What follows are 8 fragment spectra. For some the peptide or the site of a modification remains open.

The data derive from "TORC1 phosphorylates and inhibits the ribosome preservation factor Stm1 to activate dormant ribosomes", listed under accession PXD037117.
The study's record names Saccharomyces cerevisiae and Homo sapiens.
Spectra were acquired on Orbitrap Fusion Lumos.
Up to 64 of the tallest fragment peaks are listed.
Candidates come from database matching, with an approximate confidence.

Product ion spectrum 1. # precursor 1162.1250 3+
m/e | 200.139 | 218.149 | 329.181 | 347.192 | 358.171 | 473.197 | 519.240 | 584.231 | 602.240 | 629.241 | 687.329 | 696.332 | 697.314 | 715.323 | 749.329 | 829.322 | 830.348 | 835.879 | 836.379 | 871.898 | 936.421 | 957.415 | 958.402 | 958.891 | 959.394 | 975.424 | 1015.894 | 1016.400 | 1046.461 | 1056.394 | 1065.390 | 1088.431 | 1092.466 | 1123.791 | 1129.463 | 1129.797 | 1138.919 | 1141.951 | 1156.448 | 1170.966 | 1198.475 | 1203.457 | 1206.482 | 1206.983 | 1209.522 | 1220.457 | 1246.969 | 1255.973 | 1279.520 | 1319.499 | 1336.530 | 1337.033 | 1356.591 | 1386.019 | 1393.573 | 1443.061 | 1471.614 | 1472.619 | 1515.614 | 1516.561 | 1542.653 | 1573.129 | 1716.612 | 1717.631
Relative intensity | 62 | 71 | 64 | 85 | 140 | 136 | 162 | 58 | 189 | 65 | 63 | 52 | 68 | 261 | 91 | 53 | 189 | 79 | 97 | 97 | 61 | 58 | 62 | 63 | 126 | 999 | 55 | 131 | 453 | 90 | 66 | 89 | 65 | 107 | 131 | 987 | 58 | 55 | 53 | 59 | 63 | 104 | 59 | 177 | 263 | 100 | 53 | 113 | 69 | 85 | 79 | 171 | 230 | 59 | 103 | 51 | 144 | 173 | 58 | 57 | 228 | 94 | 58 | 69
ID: GGKDDEIDEEDDS[Phospho]EEAKADFYAPETEGDEAK, 99%
Precursor error: +0.3 ppm
Order not shown by the fragments: G1-D4, D12-A16, P23-E24, T25-E26, G27-D28, A30-K31
Annotation:
| m/z | ion |
|---|---|
| 975.424 | y9 |
| 1046.461 | y10 |
| 1209.522 | y11 |
| 715.323 | b7 |
| 1356.591 | y12 |
| 1542.653 | y14 |
| 830.348 | b8 |
| 602.240 | b6 |
| 1472.619 | y13 isotope |
| 1337.033 | y24-H3PO4++ isotope |
| 519.240 | y5 |
| 1471.614 | y13 |
| 358.171 | b4 |
| 473.197 | b5 |
| 1129.463 | prec-H3PO4+++ |
| 1016.400 | b19-H3PO4++ isotope |
| 959.394 | b9 |
| 1203.457 | b11 |
| 836.379 | y15++ isotope |
| 749.329 | y7 |
| 1088.431 | b10 |
| 347.192 | y3 |
| 835.879 | y15++ |
| 1336.530 | y24-H3PO4++ |
| 218.149 | y2 |
| 697.314 | b7-H2O |
| 629.241 | int(PETEGD) |
| 1092.466 | y20-H3PO4++ |
| 329.181 | y3-H2O |
| 687.329 | a7 |
| 958.402 | y9-NH3 |
| 200.139 | y2-H2O |
| 1206.482 | b22-H3PO4++ |
| 1170.966 | b21-H3PO4++ |
| 957.415 | y9-H2O |
| 584.231 | b6-H2O |
| 1516.561 | b14-H3PO4 |
| 1015.894 | b19-H3PO4++ |
| 1156.448 | prec-NH3+++ |

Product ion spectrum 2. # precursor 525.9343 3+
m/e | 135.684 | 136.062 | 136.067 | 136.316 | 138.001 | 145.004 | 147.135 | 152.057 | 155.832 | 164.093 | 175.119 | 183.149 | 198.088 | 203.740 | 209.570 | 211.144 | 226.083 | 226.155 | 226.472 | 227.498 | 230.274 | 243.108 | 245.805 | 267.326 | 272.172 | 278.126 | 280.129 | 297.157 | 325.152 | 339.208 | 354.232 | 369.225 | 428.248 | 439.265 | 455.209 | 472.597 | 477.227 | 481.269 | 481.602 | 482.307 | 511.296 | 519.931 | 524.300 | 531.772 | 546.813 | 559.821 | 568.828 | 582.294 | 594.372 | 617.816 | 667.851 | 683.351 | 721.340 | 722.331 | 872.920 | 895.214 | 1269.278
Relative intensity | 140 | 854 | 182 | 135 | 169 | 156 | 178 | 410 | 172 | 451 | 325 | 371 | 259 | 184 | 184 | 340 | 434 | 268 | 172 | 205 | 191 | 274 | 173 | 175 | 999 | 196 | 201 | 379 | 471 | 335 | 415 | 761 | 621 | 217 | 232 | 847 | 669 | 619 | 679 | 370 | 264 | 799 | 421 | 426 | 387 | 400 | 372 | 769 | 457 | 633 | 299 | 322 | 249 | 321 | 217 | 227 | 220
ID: QNVATSTS[Phospho]PKLPPR, 60%; else QNVATST[Phospho]SPKLPPR, 30%; else QNVATS[Phospho]TSPKLPPR, 5%
Annotation under the best match:
| m/z | ion |
|---|---|
| 272.172 | y2 |
| 519.931 | prec-H2O+++ |
| 582.294 | y10++ |
| 369.225 | y3 |
| 617.816 | y11++ |
| 325.152 | b3-NH3 |
| 226.083 | b2-NH3 |
| 531.772 | y9++ |
| 354.232 | y6++ |
| 568.828 | y11-H3PO4++ |
| 482.307 | y4 |
| 175.119 | y1 |
| 243.108 | b2 |
| 439.265 | y8-H3PO4++ |

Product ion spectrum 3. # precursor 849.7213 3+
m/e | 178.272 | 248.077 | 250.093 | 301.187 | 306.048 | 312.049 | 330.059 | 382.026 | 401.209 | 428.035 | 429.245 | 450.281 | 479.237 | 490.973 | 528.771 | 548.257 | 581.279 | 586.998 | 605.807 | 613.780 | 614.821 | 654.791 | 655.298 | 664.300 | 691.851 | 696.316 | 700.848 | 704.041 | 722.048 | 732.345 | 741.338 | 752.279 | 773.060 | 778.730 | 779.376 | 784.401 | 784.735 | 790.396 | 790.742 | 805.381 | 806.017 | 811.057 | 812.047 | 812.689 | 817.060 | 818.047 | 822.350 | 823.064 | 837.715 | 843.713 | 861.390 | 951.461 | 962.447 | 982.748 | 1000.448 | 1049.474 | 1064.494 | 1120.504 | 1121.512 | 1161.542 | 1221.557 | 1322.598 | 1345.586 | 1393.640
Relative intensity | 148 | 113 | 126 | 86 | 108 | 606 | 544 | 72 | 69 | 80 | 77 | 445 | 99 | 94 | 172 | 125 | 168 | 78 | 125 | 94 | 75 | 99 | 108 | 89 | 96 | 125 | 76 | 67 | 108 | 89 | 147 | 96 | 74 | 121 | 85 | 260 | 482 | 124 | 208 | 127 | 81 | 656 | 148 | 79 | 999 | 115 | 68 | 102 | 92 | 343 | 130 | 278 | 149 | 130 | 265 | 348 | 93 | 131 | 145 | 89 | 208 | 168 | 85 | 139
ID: LPRT[Phospho]PRSS[Phospho]VATTASTESSEQGPK, 50%; else LPRT[Phospho]PRS[Phospho]SVATTASTESSEQGPK, 50%
Annotation under the best match:
| m/z | ion |
|---|---|
| 817.060 | prec-H3PO4+++ |
| 450.281 | b4-H3PO4 |
| 1049.474 | y10 |
| 843.713 | prec-H2O+++ |
| 951.461 | y19-H3PO4++ |
| 1000.448 | y19++ |
| 1221.557 | y12 |
| 528.771 | b9-H3PO4++ |
| 1322.598 | y13 |
| 962.447 | y9 |
| 741.338 | b13-NH3++ |
| 1121.512 | y11 isotope |
| 1393.640 | y14 |
| 1120.504 | y11 |
| 861.390 | y8 |
| 548.257 | b4 |
| 655.298 | b11-H2O++ isotope |
| 654.791 | b11-H2O++ |
| 479.237 | b8-H3PO4++ |
| 732.345 | y7 |
| 301.187 | y3 |
| 429.245 | y4 |
| 700.848 | b13-H3PO4++ |
| 401.209 | b6++ |

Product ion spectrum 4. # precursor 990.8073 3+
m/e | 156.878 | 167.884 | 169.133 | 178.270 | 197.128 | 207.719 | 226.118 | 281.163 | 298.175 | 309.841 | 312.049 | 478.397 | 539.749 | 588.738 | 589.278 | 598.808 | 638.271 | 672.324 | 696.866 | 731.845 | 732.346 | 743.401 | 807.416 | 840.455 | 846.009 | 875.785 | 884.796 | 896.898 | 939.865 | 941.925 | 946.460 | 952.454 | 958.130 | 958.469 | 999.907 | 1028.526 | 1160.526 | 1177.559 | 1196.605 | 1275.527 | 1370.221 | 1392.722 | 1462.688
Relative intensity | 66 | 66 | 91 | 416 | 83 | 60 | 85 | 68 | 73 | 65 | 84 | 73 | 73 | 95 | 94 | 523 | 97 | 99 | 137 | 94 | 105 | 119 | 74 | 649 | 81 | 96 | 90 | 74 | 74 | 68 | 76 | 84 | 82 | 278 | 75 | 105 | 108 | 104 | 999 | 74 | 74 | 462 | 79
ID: no reliable match

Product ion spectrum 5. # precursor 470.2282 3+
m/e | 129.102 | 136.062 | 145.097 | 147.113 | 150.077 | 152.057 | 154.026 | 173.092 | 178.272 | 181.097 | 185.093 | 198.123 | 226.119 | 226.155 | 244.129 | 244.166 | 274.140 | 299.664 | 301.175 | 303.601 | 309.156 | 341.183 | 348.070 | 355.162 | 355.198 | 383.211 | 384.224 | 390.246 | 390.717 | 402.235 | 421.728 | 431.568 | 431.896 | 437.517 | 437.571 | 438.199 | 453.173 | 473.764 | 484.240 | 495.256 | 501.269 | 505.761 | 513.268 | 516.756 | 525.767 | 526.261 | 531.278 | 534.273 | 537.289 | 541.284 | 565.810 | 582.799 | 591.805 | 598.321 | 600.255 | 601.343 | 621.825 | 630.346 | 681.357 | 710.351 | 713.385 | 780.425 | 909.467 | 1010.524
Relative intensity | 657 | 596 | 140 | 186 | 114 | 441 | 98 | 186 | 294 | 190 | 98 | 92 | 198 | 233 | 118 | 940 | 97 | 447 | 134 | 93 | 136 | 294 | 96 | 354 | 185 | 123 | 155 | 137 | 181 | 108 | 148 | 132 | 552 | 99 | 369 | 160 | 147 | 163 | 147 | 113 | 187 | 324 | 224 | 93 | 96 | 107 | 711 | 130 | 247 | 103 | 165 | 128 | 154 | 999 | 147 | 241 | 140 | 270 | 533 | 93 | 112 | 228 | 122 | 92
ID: KTATEVT[Phospho]PQEPK, 99%
Precursor error: -1.4 ppm
Order not shown by the fragments: K1-T4, Q9-E10
Annotation:
| m/z | ion |
|---|---|
| 598.321 | y5 |
| 244.166 | y2 |
| 531.278 | b5 |
| 129.102 | y1-H2O |
| 681.357 | y6-H3PO4 |
| 299.664 | y5++ |
| 437.571 | prec-H3PO4+++ |
| 355.162 | int(PQE) |
| 505.761 | y9-H3PO4++ |
| 341.183 | y6-H3PO4++ |
| 630.346 | b6 |
| 226.155 | y2-H2O |
| 780.425 | y7-H3PO4 |
| 513.268 | b5-H2O |
| 226.119 | int(PQ) |
| 501.269 | y4 |
| 147.113 | y1 |
| 173.092 | int(TA) |
| 355.198 | y3-H2O |
| 390.717 | y7-H3PO4++ |
| 384.224 | b4-H2O |
| 591.805 | y11-H3PO4++ |
| 484.240 | y4-NH3 |
| 145.097 | int(TA-CO) |
| 534.273 | b10-H3PO4++ |
| 582.799 | b11-H3PO4++ |
| 909.467 | y8-H3PO4 |
| 713.385 | b7-H3PO4 |
| 402.235 | b4 |
| 541.284 | y10-H3PO4++ |
| 274.140 | int(TAT) |
| 1010.524 | y9-H3PO4 |
| 198.123 | int(PQ-CO) |

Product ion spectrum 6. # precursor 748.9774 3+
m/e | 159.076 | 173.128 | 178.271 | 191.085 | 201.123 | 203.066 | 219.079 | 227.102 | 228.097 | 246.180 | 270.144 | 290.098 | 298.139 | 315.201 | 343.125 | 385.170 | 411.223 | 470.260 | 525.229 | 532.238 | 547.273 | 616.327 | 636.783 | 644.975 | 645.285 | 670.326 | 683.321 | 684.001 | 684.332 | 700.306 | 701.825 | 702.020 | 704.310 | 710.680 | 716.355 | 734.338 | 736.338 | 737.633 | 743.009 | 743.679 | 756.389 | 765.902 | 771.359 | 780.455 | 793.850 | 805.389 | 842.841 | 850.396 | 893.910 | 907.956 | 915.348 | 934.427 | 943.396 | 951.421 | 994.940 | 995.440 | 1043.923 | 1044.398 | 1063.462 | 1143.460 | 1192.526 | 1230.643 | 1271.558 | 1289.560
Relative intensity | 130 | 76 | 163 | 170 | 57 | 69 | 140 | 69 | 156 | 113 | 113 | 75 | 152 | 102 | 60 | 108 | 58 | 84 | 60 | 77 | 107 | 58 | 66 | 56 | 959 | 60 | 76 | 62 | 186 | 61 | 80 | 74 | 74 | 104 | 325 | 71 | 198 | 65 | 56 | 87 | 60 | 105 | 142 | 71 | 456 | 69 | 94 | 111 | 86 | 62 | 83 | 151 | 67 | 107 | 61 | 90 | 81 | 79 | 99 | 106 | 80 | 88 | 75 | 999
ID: GTSDSLDS[Phospho]IPEEYSHGDEVK, 99%
Precursor error: -0.2 ppm
Order not shown by the fragments: G1-T2, S3-L6, D7-S8, G16-E18, V19-K20
Annotation:
| m/z | ion |
|---|---|
| 1289.560 | y11 |
| 645.285 | y11++ |
| 793.850 | y14-H3PO4++ |
| 736.338 | y13-H3PO4++ |
| 684.332 | y6 |
| 228.097 | b3-H2O |
| 934.427 | y8 |
| 771.359 | y7 |
| 159.076 | b2 |
| 246.180 | y2 |
| 850.396 | y15-H3PO4++ |
| 547.273 | y5 |
| 1063.462 | y9 |
| 842.841 | y14++ |
| 995.440 | y18-H3PO4++ isotope |
| 893.910 | y16-H3PO4++ |
| 1043.923 | y18++ |
| 701.825 | y12++ |
| 1192.526 | y10 |
| 532.238 | y9++ |
| 173.128 | int(SL-CO) |
| 290.098 | int(SDS) |
| 1271.558 | y11-H2O |
| 203.066 | int(SD) |
| 227.102 | int(PE) |
| 636.783 | y11-NH3++ |
| 994.940 | y18-H3PO4++ |
| 343.125 | b4-H2O |
| 201.123 | int(SL) |

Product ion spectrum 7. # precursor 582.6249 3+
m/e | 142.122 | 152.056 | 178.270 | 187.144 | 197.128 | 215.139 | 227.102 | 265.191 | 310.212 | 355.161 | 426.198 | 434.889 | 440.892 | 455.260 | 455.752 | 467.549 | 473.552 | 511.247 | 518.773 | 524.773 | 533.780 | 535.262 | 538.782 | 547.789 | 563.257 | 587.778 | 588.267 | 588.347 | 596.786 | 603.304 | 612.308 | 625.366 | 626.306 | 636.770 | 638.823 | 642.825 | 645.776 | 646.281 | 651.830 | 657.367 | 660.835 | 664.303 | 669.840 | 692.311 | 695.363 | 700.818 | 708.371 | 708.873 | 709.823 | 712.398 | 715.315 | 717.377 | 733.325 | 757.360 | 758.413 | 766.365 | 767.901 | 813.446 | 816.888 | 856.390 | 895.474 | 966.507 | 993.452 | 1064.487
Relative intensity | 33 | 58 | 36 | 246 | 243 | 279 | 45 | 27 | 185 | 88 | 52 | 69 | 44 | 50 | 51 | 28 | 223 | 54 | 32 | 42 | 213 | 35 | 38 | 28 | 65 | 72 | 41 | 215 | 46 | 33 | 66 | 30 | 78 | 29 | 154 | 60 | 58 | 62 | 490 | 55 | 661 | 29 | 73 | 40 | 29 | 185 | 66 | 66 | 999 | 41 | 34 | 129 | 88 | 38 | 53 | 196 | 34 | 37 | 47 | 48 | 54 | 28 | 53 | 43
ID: LTIPEQAHTS[Phospho]PTSRK, 95%
Precursor error: +1.1 ppm
Order not shown by the fragments: P4-Q6, T9-S10, P11-K15
Annotation:
| m/z | ion |
|---|---|
| 709.823 | y12++ |
| 660.835 | y12-H3PO4++ |
| 215.139 | b2 |
| 187.144 | a2 |
| 197.128 | b2-H2O |
| 473.552 | y12+++ |
| 588.347 | y5 |
| 766.365 | y13++ |
| 310.212 | b3-H2O |
| 700.818 | y12-H2O++ |
| 717.377 | y13-H3PO4++ |
| 355.161 | int(PEQ) |
| 612.308 | y11-H3PO4++ |
| 563.257 | int(PEQAH) |
| 657.367 | y6-H3PO4 |
| 511.247 | y13+++ |
| 895.474 | y8-H3PO4 |
| 758.413 | y7-H3PO4 |
| 993.452 | y8 |
| 426.198 | int(PEQA) |
| 856.390 | y7 |
| 816.888 | y14++ |
| 227.102 | int(PE) |
| 1064.487 | y9 |
| 588.267 | y10-NH3++ |
| 757.360 | y13-H2O++ |
| 767.901 | y14-H3PO4++ |
| 664.303 | int(PEQAHT) |
| 966.507 | y9-H3PO4 |
| 547.789 | y10-H3PO4++ |

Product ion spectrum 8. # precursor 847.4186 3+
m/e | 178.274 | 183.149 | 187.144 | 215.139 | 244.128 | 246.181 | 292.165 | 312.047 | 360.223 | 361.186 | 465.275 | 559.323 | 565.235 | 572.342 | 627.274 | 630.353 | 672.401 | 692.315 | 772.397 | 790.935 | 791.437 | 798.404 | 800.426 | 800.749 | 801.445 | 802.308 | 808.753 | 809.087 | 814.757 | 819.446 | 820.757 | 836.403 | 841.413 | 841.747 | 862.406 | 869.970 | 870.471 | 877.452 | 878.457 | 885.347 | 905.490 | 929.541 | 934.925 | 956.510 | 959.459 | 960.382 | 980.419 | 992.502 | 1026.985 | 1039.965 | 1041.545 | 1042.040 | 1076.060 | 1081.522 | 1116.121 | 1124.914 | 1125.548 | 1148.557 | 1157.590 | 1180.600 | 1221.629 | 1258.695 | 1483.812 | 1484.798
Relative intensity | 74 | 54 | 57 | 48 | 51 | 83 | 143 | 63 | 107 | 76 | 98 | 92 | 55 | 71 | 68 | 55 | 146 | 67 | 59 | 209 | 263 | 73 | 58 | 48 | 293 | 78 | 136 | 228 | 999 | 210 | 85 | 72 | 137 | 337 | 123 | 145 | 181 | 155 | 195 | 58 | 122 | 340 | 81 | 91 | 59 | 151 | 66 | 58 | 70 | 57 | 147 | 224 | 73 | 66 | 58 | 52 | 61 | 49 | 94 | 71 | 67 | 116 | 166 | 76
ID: KYS[Phospho]GNTATGPPQDTIKEIAQNVK, 90%; else KYSGNT[Phospho]ATGPPQDTIKEIAQNVK, 5%
Precursor error: +0.8 ppm
Order not shown by the fragments: K1-Y2, G4-T6, P11-Q12, T14-I15, V22-K23
Annotation under the best match:
| m/z | ion |
|---|---|
| 814.757 | prec-H3PO4+++ |
| 929.541 | y8 |
| 841.747 | prec-NH3+++ |
| 801.445 | y7 |
| 791.437 | y14++ isotope |
| 1042.040 | y20++ isotope |
| 819.446 | y15++ |
| 790.935 | y14++ |
| 870.471 | y16++ isotope |
| 1483.812 | y13 |
| 960.382 | b9 |
| 1041.545 | y20++ |
| 672.401 | y6 |
| 869.970 | y16++ |
| 292.165 | b2 |
| 841.413 | prec-H2O+++ |
| 862.406 | b9-H3PO4 |
| 905.490 | y17++ |
| 1258.695 | y11 |
| 360.223 | y3 |
| 465.275 | y8++ |
| 1157.590 | y22-H3PO4++ |
| 559.323 | y5 |
| 246.181 | y2 |
| 934.925 | b17++ |
| 802.308 | b7 |
| 361.186 | b3-H3PO4 |
| 1484.798 | y13 isotope |
| 1076.060 | y21-H3PO4++ |
| 572.342 | y10++ |
| 1026.985 | b19++ |
| 959.459 | b10-H3PO4 |
| 885.347 | b8-H2O |
| 187.144 | int(TI-CO) |
| 215.139 | int(TI) |